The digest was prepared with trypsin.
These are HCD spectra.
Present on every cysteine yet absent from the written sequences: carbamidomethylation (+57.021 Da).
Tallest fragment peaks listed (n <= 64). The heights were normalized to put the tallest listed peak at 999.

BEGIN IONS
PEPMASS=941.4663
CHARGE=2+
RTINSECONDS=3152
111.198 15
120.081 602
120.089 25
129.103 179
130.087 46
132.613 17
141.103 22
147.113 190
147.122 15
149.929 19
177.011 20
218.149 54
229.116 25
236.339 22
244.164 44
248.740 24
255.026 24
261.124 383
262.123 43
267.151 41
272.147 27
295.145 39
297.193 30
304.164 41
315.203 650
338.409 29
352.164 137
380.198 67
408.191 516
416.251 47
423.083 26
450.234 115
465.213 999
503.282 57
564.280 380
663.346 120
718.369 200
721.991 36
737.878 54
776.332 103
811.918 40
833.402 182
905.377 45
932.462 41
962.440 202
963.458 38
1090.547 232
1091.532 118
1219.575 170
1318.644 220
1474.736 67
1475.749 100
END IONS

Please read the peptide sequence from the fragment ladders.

A precursor at m/z 941.4663 with charge 2+ means a neutral mass of 1880.918 Da.

The y series goes from the C-terminus, and its starting value is water plus a proton (19.018):
y1 147.113: +128.095 = K
y2 218.149: +71.036 = A
y3 315.203: +97.054 = P
y4 416.251: +101.048 = T
y5 503.282: +87.031 = S
y7 718.369: +215.087 = a gap consistent with N + T, or Q + S
y8 833.402: +115.033 = D
y9 962.440: +129.038 = E
y10 1090.547: +128.107 = K
y11 1219.575: +129.028 = E
y12 1318.644: +99.069 = V
y ion 1474.736: +156.092 = a gap consistent with R, or G + V
MH+ - last y ion: 407.19 = a gap that this step does not resolve

In the b series, reading runs from the N-terminus and begins at a proton (1.007):
b2 261.124: +260.117 = a gap consistent with L/I + M(+15.99), or P + Y
b3 408.191: +147.067 = F
b4 465.213: +57.022 = G
b5 564.280: +99.067 = V
b6 663.346: +99.066 = V

What the steps support is {260.117}FGVVEKED{215.087}STPAK; they leave the rest open.

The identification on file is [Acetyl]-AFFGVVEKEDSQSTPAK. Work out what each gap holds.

Gap 260.117 -> [Acetyl]-AF (260.116)
Gap 215.087 -> SQ (215.091)
The whole peptide comes to 1880.916 Da, against 1880.918 measured.

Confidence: very strong, 99%
Matched peaks:
465.213 → b4
315.203 → y3
120.081 → imm(F)
408.191 → b3
261.124 → b2
564.280 → b5
1090.547 → y10
1318.644 → y12
962.440 → y9
718.369 → y7
147.113 → y1
833.402 → y8
129.103 → y1-H2O
1219.575 → y11
352.164 → internal FFG
663.346 → b6
1475.749 → y14 13C
380.198 → a3
1474.736 → y14
503.282 → y5
737.878 → y14²⁺
218.149 → y2
416.251 → y4
130.087 → y1-NH3
932.462 → parent-H2O²⁺
267.151 → internal FF-CO
304.164 → internal FGV
295.145 → internal FF
297.193 → y3-H2O